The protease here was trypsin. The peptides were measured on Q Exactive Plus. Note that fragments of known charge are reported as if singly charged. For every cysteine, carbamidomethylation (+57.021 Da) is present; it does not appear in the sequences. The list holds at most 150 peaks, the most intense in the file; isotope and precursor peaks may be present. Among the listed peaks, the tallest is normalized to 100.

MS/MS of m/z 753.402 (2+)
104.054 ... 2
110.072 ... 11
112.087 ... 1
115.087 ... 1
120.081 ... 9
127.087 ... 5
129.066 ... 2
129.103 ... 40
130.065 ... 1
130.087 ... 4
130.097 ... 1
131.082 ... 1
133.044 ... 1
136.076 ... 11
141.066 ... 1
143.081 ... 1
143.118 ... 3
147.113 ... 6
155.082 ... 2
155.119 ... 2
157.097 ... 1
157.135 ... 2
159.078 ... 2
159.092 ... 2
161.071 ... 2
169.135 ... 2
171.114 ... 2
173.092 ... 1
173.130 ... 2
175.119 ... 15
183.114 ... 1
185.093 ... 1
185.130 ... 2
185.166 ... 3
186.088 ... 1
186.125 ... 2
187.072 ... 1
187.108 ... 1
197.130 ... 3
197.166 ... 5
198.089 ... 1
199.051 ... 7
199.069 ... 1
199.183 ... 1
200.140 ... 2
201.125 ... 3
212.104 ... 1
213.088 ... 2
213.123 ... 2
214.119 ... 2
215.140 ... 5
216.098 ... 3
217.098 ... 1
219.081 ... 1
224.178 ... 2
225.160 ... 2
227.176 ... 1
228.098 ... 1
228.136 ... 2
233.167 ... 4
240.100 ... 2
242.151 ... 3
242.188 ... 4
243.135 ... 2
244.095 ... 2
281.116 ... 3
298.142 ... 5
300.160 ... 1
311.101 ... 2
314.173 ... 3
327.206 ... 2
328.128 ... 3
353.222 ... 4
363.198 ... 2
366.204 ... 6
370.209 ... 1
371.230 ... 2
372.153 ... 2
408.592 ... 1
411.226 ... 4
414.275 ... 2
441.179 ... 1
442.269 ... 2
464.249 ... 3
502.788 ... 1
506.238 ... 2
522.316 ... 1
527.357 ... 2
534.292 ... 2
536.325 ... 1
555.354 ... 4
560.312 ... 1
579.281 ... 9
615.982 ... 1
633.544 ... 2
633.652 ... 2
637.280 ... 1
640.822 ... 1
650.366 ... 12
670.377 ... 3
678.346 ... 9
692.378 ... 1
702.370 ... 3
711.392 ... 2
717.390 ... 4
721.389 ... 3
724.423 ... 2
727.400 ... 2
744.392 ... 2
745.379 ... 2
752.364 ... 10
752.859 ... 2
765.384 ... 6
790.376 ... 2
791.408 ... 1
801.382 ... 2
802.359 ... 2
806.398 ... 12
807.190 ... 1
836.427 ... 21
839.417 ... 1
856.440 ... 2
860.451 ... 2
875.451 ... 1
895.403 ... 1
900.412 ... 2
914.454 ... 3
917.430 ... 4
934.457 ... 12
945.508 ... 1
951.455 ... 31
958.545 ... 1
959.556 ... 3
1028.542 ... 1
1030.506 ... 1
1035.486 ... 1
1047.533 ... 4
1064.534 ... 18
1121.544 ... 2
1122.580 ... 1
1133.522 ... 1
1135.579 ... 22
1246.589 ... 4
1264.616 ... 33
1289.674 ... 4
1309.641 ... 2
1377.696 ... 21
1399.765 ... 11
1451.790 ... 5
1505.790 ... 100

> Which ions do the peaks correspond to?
[(175.119, "y1"), (650.366, "y5"), (765.384, "y6"), (836.427, "y7"), (951.455, "y8"), (1064.534, "y9"), (1135.579, "y10"), (1264.616, "y11"), (1377.696, "y12"), (242.188, "b2"), (371.230, "b3"), (442.269, "b4"), (555.354, "b5"), (670.377, "b6"), (856.440, "b8"), (1047.533, "y9-NH3"), (1246.589, "y11-H2O"), (224.178, "b2-H2O"), (225.160, "b2-NH3"), (353.222, "b3-H2O"), (839.417, "b8-NH3"), (414.275, "a4"), (527.357, "a5"), (744.392, "precursor-H2O^2+"), (1505.790, "precursor"), (314.173, "internal LEA"), (112.087, "Imm-R-NH3"), (120.081, "Imm-F")]

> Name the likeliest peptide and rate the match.
KLEALDADQSFIR
P(correct): 99%

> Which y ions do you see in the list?
y1, y5, y6, y7, y8, y9, y10, y11 and y12.